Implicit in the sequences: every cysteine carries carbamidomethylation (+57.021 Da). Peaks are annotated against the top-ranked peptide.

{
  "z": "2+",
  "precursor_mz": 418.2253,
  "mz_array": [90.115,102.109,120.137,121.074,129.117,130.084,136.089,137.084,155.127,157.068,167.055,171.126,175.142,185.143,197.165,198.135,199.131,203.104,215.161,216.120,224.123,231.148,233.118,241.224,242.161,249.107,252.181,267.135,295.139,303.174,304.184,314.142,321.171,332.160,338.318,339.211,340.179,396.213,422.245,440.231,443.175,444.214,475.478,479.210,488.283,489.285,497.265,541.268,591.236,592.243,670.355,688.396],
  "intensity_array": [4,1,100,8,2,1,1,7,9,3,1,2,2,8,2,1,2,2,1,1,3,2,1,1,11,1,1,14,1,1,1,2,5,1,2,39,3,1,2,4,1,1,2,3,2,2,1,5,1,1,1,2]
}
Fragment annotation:
y1: 155.127
y2: 242.161
y3: 339.211
y6: 688.396
b2: 295.139
y4-H2O: 422.245
y6-H2O: 670.355
b4-H2O: 479.210
Peptide: FFTTPSK(+8), near certain, 99%
Mass error: -0.8 ppm; Share of listed intensity explained: 25%; From protein: Ribosomal L1 domain-containing protein 1 (RSL1D1, O76021); Position in protein: 462-468

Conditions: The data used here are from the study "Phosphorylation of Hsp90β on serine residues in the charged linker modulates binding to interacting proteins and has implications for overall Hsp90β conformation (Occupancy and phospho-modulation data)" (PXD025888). The sample was sourced from Homo sapiens. Mass spectrometer: Orbitrap Fusion.